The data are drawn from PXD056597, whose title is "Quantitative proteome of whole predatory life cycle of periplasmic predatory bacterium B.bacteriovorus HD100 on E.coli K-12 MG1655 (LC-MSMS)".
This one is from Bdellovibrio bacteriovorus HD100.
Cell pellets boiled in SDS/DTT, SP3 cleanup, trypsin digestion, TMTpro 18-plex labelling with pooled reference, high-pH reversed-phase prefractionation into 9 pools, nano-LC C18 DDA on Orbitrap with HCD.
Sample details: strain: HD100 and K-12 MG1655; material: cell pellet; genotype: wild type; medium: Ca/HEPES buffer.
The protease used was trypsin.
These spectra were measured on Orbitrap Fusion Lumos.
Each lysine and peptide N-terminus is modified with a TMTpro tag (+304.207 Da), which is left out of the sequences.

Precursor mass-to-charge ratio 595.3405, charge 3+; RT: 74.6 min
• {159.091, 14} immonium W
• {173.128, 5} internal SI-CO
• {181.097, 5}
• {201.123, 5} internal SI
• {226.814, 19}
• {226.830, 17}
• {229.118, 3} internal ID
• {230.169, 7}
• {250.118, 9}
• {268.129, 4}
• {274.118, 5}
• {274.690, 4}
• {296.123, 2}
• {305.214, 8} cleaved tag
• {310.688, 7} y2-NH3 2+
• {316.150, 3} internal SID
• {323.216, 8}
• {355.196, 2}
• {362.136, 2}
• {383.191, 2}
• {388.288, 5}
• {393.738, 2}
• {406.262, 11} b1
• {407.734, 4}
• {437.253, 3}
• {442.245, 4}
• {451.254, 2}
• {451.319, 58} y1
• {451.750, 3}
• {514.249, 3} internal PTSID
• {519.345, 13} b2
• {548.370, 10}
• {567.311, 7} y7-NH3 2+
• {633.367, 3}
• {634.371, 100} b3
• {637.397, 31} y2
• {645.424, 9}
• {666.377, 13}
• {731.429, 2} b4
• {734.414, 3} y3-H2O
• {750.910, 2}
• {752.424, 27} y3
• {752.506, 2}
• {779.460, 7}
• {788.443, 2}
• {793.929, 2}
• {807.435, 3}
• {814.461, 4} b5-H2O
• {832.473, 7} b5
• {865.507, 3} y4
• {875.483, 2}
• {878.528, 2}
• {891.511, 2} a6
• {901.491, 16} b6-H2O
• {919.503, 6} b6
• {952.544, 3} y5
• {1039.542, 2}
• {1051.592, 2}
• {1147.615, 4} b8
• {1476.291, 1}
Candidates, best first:
* TIDPTSIDWK (0.99)
Mods: only the fixed ones
Chemical formula: C69[13C]14H132N14[15N]4O24
Error: -0.9 ppm
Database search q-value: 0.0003
Protein: Putative peptidoglycan-binding protein (Bd1358, Q6MNA2)
Organism: Bdellovibrio bacteriovorus